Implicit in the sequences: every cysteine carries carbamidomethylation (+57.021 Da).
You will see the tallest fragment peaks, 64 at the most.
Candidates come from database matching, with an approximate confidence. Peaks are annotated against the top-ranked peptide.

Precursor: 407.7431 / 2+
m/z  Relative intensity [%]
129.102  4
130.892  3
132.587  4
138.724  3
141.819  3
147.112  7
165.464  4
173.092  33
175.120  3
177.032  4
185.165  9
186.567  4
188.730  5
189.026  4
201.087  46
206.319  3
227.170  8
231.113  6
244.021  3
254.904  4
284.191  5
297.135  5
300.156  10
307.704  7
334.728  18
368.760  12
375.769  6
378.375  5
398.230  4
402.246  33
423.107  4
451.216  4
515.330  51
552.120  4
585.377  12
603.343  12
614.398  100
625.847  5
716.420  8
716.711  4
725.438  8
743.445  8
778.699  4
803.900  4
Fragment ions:
| m/z | ion |
|---|---|
| 175.120 | y1 +R |
| 402.246 | y3 +NL |
| 515.330 | y4 +I |
| 614.398 | y5 +V |
| 307.704 | y5(2+) |
| 743.445 | y6 +E |
| 201.087 | b2 +AE |
| 300.156 | b3 +V |
| 173.092 | a2 |
Peptide: AEVINLR (98%)
Molecular formula: C35H63N11O11
Calculated mass: 813.4709 Da
Explained intensity: 59%
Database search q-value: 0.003
Protein match: Pyruvate dehydrogenase E1 component subunit beta, mitochondrial (PDB1, P32473)
Taxon: Saccharomyces cerevisiae
Cleavage: one end was not made by the enzyme

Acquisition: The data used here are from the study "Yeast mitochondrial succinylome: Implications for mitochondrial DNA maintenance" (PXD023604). The sample was prepared from Saccharomyces cerevisiae. Sample conditions: material: mitochondria (mitoplasts); genotype: wild type; extract: anti-succinyllysine enrichment. The enzyme used for digestion was trypsin. Tandem mass spectra were obtained on LTQ Orbitrap Elite by means of HCD fragmentation.